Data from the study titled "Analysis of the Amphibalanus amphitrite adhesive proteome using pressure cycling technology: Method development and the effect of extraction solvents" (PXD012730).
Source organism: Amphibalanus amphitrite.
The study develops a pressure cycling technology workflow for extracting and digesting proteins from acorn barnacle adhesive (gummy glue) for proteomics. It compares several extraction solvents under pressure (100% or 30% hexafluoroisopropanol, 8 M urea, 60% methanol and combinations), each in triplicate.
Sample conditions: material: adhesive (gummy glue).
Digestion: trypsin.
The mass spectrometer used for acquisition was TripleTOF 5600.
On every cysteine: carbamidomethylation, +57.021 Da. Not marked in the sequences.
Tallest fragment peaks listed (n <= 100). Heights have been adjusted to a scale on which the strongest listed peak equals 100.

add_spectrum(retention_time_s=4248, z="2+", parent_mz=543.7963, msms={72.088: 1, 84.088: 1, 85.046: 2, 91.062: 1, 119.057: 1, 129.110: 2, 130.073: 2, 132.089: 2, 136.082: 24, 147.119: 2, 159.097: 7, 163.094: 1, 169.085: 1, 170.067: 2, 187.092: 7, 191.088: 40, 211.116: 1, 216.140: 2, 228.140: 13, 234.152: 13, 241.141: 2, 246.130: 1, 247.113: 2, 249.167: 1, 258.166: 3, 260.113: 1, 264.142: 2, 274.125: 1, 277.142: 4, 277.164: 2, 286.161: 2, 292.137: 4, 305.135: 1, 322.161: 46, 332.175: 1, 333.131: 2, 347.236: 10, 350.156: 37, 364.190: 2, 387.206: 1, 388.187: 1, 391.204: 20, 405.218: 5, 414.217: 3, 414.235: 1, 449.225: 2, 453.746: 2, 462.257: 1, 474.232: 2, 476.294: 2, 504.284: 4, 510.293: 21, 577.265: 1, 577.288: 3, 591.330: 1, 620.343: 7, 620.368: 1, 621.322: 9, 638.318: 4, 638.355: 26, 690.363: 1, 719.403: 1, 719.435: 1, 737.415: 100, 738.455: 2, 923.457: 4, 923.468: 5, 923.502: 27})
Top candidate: YWVQYLSK 99%
Molecular formula: C54H75N11O13 | Calculated mass: 1085.5546 Da | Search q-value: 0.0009 | Species: Amphibalanus amphitrite | Precursor neutral mass: 1085.578 Da
Annotation:
- 147.119: y1
- 234.152: y2
- 347.236: y3
- 510.293: y4
- 638.355: y5
- 737.415: y6
- 923.502: y7
- 462.257: y7²⁺
- 350.156: b2
- 449.225: b3
- 577.288: b4
- 216.140: y2-H2O
- 620.343: y5-H2O
- 621.322: y5-NH3
- 719.403: y6-H2O
- 453.746: y7-NH3²⁺
- 923.457: b7-NH3
- 136.082: a1
- 322.161: a2
- 228.140: int(VQ)
- 258.166: int(WV-CO)
- 264.142: int(QY-CO)
- 286.161: int(WV)
- 292.137: int(QY)
- 364.190: int(YLS)
- 391.204: int(VQY)
- 405.218: int(QYL)
- 414.217: int(WVQ)
- 504.284: int(VQYL)